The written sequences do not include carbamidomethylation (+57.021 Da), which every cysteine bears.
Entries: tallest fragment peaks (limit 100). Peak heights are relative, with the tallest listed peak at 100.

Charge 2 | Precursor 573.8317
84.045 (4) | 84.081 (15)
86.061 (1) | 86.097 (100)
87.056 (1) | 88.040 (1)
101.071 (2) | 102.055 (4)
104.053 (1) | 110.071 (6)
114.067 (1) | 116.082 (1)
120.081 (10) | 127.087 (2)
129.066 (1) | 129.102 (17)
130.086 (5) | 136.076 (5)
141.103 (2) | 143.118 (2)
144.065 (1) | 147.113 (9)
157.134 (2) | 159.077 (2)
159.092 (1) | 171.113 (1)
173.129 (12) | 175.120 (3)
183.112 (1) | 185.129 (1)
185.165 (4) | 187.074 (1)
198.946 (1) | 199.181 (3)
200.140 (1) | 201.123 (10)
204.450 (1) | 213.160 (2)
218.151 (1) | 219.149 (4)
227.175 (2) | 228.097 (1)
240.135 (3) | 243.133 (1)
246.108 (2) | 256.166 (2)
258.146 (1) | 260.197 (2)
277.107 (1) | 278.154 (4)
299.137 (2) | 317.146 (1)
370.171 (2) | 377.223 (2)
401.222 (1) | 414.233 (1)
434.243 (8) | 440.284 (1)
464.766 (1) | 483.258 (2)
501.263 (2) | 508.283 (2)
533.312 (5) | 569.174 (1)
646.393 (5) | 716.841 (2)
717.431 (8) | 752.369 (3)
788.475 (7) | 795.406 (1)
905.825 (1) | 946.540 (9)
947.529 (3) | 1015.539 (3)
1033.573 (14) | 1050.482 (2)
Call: ISGTAALVGVMK
Confidence: very strong, 99%
Error: +0.9 ppm; Bond coverage: 11 of 11; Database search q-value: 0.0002; Protein's organism: Anaerostipes caccae; Observed mass: 1145.649 Da; Order not fixed by the main ion series: none
Marked peaks:
immonium K-NH3 84.081
immonium L/I 86.097
immonium M 104.053
y1-H2O 129.102
y1-NH3 130.086
y1 147.113
internal-AL-CO 157.134
internal-GT 159.077
a2 173.129
b2-H2O 183.112
internal-AL 185.129
internal-LV-CO 185.165
b2 201.123
internal-LV 213.160
internal-SGT-H2O 228.097
b3-H2O 240.135
internal-SGT 246.108
internal-AAL 256.166
b3 258.146
y2 278.154
internal-SGTA 317.146
y3 377.223
y4 434.243
y10-H2O²⁺ 464.766
b6-H2O 483.258
b6 501.263
y11-H2O²⁺ 508.283
y5 533.312
y6 646.393
y7 717.431
y8 788.475
y10 946.540
y11 1033.573

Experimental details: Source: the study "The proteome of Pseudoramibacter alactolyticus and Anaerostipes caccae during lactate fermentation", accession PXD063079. The study's record names Anaerostipes caccae and Pseudoramibacter alactolyticus. Conditions of this sample: material: cells; time: mid-exponential phase. The digesting enzyme was trypsin. Precursors were fragmented using HCD; instrument: Q Exactive.